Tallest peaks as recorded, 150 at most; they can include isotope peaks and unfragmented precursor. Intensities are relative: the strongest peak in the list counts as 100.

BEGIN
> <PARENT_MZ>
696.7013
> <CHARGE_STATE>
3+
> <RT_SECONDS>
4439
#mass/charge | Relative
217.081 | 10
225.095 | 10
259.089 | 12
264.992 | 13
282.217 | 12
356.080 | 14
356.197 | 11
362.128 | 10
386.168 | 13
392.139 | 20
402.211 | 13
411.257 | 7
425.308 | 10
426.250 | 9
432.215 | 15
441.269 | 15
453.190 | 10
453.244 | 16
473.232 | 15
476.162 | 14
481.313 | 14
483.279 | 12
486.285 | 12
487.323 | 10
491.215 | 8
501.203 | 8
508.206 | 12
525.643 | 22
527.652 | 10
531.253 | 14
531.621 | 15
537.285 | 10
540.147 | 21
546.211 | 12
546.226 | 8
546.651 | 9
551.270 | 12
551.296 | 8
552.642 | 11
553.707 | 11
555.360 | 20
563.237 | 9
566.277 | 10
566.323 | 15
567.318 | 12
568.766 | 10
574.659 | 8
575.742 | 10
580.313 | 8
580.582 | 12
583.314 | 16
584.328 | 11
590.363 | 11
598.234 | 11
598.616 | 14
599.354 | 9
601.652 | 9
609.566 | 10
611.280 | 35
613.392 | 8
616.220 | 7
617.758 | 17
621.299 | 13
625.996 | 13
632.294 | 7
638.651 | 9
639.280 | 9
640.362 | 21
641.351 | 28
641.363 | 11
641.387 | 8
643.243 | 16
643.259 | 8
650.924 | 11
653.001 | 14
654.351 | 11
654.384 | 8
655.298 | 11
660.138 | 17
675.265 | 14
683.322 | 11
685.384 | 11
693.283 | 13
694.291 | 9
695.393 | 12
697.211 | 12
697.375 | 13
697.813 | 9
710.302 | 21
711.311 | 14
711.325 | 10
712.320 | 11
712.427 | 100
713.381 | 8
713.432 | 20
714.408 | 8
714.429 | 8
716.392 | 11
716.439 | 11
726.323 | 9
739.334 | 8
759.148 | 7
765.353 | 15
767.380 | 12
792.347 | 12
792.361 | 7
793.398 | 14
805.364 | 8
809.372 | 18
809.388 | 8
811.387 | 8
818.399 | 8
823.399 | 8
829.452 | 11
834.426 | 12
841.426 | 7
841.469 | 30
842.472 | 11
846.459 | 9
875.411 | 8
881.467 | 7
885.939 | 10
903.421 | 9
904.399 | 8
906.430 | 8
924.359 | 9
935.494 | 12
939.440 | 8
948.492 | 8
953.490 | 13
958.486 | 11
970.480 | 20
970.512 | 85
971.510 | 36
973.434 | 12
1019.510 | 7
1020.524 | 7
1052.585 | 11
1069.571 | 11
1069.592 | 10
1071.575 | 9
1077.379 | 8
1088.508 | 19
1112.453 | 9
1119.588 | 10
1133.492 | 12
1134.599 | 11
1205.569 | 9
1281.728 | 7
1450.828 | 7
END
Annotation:
712.427,y6
970.512,y8
971.510,y8 iso1
841.469,y7
640.362,y11^2
713.432,y6 iso1
392.139,FDE internal
809.372,b6
453.244,PQNL internal
583.314,y10-NH3^2
566.323,PQNLI internal
953.490,y8-NH3
551.270,b9-NH3^2
792.347,b6-NH3
842.472,y7 iso1
487.323,y4
1069.592,y9
563.237,DEFK(carb) internal
491.215,b4
714.429,y6 iso2
906.430,b7
1019.510,b8
1450.828,y12
Proposed peptide: VFDEFK(carb)PLVEEPQNLIK (toss-up)
Precursor neutral mass: 2087.082 Da

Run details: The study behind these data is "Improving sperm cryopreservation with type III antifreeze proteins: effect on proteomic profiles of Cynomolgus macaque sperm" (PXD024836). Sample conditions: organism: Macaca fascicularis; material: sperm. Enzyme: trypsin. Mass spectrometer: timsTOF Pro.